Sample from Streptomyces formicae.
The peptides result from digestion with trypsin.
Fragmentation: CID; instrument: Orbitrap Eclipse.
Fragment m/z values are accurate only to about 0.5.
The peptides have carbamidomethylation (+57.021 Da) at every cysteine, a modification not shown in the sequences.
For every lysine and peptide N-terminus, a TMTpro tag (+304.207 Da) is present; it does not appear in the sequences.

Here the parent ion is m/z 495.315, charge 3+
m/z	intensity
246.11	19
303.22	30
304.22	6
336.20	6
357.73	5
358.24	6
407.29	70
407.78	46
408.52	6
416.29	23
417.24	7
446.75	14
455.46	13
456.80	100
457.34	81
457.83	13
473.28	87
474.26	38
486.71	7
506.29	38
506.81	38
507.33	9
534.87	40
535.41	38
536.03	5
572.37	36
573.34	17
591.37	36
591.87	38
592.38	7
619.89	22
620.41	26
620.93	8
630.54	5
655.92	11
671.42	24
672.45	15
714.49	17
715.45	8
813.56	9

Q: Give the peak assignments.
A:
| m/z | ion |
|---|---|
| 246.11 | y2 |
| 303.22 | y3 |
| 416.29 | y4 |
| 473.28 | y5 |
| 572.37 | y6 |
| 671.42 | y7 |
| 336.20 | y7 2+ |
| 714.49 | b5 |
| 357.73 | b5 2+ |
| 813.56 | b6 |
| 407.29 | b6 2+ |
| 456.80 | b7 2+ |
| 506.81 | b8 2+ |
| 534.87 | b9 2+ |
| 591.87 | b10 2+ |
| 619.89 | b11 2+ |
| 417.24 | y4 13C |
| 573.34 | y6 13C |
| 715.45 | b5 13C |

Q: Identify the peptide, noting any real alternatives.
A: LPAGAVVVGIGAR
Certainty: 99%
Next best: none in contention

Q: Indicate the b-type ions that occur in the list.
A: b5, b6, b7, b8, b9, b10 and b11.

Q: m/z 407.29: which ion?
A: The m/z 407.29 peak is b6 2+, meaning the first 6 residues (LPAGAV), charge 2+.

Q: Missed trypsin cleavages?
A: The peptide contains none.